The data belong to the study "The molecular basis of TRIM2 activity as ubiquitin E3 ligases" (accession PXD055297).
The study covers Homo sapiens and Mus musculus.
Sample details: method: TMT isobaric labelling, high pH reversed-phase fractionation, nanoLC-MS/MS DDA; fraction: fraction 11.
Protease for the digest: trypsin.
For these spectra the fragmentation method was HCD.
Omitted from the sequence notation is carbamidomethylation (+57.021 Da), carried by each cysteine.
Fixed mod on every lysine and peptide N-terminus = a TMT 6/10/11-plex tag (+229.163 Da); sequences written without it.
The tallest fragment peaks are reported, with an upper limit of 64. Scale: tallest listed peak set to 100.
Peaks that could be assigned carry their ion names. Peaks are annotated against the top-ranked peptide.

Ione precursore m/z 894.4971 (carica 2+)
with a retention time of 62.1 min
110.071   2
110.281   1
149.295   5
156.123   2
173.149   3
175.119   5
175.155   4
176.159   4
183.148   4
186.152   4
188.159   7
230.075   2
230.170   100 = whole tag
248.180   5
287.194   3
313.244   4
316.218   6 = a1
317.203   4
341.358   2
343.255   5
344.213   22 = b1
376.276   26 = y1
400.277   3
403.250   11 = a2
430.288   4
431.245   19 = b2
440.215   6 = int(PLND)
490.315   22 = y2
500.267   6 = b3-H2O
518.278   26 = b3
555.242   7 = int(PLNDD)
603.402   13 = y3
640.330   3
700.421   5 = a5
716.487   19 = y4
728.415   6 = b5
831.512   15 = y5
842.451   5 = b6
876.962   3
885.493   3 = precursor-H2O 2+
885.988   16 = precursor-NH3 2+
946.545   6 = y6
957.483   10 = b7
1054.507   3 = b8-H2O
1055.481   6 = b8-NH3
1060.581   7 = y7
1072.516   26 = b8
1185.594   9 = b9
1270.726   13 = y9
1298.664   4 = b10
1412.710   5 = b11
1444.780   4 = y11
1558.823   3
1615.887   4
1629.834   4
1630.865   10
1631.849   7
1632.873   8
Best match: NSSPLNDDLLNK
Assignment confidence: 99%
Modified residues: only the fixed ones | Formula: C71[13C]8H132N18[15N]2O26 | Calculated monoisotopic mass: 1786.9831 Da | Matched intensity: 79% | Protein match: Dual specificity protein kinase TTK (Ttk, P35761) | Protein's organism: Mus musculus | Precursor neutral mass: 1786.980 Da | Stretches of unproven order: P4-L5